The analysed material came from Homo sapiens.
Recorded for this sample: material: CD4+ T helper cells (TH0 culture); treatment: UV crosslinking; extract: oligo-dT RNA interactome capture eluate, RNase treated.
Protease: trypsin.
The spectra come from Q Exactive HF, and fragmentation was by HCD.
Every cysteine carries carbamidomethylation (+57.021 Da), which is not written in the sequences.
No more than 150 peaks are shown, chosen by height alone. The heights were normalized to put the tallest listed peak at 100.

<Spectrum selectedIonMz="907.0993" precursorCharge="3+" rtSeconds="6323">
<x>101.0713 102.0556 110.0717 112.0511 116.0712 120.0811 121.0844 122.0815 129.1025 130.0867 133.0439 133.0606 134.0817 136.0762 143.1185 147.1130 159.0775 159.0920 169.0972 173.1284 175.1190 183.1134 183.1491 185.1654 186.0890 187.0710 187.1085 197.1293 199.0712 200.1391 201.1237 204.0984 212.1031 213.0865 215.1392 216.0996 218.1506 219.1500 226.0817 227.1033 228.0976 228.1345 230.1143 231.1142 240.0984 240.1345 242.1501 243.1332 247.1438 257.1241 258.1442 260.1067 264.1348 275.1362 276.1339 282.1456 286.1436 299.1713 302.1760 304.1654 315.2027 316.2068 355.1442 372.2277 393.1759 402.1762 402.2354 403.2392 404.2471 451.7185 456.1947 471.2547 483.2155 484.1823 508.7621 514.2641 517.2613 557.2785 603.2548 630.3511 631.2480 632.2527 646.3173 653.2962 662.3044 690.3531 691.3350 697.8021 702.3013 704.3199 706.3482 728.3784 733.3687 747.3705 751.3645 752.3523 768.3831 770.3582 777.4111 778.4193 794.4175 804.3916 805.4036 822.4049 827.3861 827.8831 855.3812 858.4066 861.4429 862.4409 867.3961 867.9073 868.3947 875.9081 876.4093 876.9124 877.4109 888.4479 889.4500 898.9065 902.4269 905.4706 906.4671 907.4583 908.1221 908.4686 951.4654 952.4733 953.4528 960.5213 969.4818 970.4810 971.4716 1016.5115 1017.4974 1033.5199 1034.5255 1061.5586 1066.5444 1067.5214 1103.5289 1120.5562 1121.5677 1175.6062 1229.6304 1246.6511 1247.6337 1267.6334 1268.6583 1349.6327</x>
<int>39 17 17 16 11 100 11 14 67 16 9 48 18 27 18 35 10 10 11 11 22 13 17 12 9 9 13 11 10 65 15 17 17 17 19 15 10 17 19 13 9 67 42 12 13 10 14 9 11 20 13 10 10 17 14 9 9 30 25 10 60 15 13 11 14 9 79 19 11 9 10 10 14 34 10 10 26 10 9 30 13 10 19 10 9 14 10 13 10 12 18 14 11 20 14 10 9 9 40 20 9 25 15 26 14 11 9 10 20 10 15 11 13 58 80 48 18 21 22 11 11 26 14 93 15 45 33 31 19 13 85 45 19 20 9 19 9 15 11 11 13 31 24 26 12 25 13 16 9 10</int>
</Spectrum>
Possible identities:
  ENTGVLHAFPPCEFSQQFLDSPAK | 99%
Modified residues: only the fixed ones; Monoisotopic mass: 2718.2748 Da; Mass error: +0.5 ppm; Share of listed intensity explained: 54%; Backbone bonds with an ion: 16 of 23; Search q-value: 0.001; Source protein: RNA-binding protein 15 (RBM15, Q96T37); Residues: 915-938; Species: Homo sapiens; Precursor neutral mass: 2718.276 Da; Order taken from the database: E1-H7, P11-C12
Marked peaks: 147.1130 [y1], 218.1506 [y2], 315.2027 [y3], 402.2354 [y4], 517.2613 [y5], 630.3511 [y6], 777.4111 [y7], 905.4706 [y8], 1033.5199 [y9], 1120.5562 [y10], 1267.6334 [y11], 827.3861 [y14++], 875.9081 [y15++], 751.3645 [b7], 822.4049 [b8], 969.4818 [b9], 1066.5444 [b10], 662.3044 [b12++], 129.1025 [y1-H2O], 130.0867 [y1-NH3], 200.1391 [y2-H2O], 201.1237 [y2-NH3], 888.4479 [y8-NH3], 1016.5115 [y9-NH3], 508.7621 [y9-NH3++], 1103.5289 [y10-NH3], 867.3961 [y15-NH3++], 226.0817 [b2-H2O], 483.2155 [b5-H2O], 733.3687 [b7-H2O], 804.3916 [b8-H2O], 951.4654 [b9-H2O], 653.2962 [b12-H2O++], 898.9065 [b16-H2O++], 102.0556 [a1], 216.0996 [a2], 794.4175 [a8], 159.0775 [internal-TG], 169.0972 [internal-PA], 240.1345 [internal-TGV-H2O], 257.1241 [internal-QQ], 258.1442 [internal-TGV], 276.1339 [internal-QF], 355.1442 [internal-PPC], 484.1823 [internal-PPCE], 101.0713 [imm. Q], 110.0717 [imm. H], 120.0811 [imm. F], 133.0439 [imm. C(cam)], 121.0844 [imm. F M+1], 316.2068 [y3 M+1], 403.2392 [y4 M+1], 778.4193 [y7 M+1], 827.8831 [y14++ M+1], 876.4093 [y15++ M+1], 876.9124 [y15++ M+2], 877.4109 [y15++ M+3], 889.4500 [y8-NH3 M+1], 906.4671 [y8 M+1], 952.4733 [b9-H2O M+1], 970.4810 [b9 M+1], 1034.5255 [y9 M+1], 1121.5677 [y10 M+1]